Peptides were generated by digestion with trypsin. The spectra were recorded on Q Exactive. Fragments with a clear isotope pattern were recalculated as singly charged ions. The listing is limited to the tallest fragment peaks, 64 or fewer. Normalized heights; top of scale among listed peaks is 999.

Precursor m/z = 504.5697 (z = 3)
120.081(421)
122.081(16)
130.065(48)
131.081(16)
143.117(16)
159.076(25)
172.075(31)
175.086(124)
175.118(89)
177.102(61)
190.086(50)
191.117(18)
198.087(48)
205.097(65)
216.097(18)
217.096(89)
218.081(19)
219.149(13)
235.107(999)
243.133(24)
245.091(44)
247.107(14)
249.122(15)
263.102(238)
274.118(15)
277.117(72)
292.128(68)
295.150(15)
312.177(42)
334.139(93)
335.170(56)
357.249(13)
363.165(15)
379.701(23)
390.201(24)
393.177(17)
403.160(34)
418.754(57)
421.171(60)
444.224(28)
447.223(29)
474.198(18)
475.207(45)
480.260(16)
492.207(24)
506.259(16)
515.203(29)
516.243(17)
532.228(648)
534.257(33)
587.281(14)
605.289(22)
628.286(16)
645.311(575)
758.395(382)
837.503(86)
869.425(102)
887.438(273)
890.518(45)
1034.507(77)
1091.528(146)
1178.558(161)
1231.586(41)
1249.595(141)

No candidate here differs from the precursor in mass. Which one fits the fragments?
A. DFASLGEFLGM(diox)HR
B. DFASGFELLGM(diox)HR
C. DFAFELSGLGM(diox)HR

B = DFASGFELLGM(diox)HR. Ion types: b and y; matched: 12 for A, 16 for B and 10 for C.

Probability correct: 0.90
Fragment matches: imm. F 120.081, int(AS-CO) 131.081, int(AS) 159.076, y1 175.118, int(GF-CO) 177.102, int(ASG-H2O) 198.087, int(GF) 205.097, int(ASG) 216.097, a2 235.107, int(EL) 243.133, b2-H2O 245.091, int(FE-CO) 249.122, b2 263.102, int(SGF-H2O) 274.118, int(FE) 277.117, int(SGF) 292.128, y2-NH3 295.150, y2 312.177, b3 334.139, int(FASG) 363.165, y6++ 379.701, int(FEL) 390.201, a4 393.177, b4-H2O 403.160, b4 421.171, y7++ 444.224, int(GFEL) 447.223, y3 475.207, y4-NH3 515.203, y4 532.228, y5-NH3 628.286, y5 645.311, y6 758.395, y7-H2O 869.425, y7 887.438, y8 1034.507, y9 1091.528, y10 1178.558, y11-H2O 1231.586, y11 1249.595